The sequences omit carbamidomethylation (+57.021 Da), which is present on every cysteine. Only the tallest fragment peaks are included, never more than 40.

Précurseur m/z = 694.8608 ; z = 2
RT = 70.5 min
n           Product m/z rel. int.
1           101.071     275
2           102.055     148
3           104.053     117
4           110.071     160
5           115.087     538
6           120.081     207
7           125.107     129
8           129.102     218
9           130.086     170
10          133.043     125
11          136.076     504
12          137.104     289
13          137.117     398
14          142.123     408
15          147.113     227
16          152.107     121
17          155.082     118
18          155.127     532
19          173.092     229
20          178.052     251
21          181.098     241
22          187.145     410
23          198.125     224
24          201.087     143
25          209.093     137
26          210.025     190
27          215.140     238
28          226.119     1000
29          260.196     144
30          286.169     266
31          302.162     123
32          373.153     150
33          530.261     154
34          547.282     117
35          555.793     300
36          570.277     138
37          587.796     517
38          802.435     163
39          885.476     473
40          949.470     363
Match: LTPQM(ox)FQQLMK(+8)
How sure: 98%
Modifications: oxidation on M5 and a heavy SILAC label on K11
Chemical formula: C55[13C]6H101N13[15N]2O17S2
Theoretical neutral mass: 1387.7083 Da
Intensity explained: 41%
Source protein: Eukaryotic translation initiation factor 4 gamma 1 (EIF4G1, Q04637)
Location: 771-781
Protein's organism: Homo sapiens
Labelled peaks: immonium Q (101.071) | immonium M (104.053) | immonium F (120.081) | y1-H2O (137.117) | y1 (155.127) | a2 (187.145) | b2 (215.140) | y2 (286.169) | int. PQM(ox) (373.153) | y9-CH4SO++ (555.793) | y9++ (587.796) | y6 (802.435) | y7-CH4SO (885.476) | y7 (949.470)

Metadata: The sample was obtained from Homo sapiens. The sample: strain: HEK293; material: cells; extract: streptavidin pulldown; silac mix: light naive cells vs heavy SBP-tagged eIF4A1-expressing cells. Peptides were generated by digestion with trypsin. Tandem mass spectra were obtained on Q Exactive.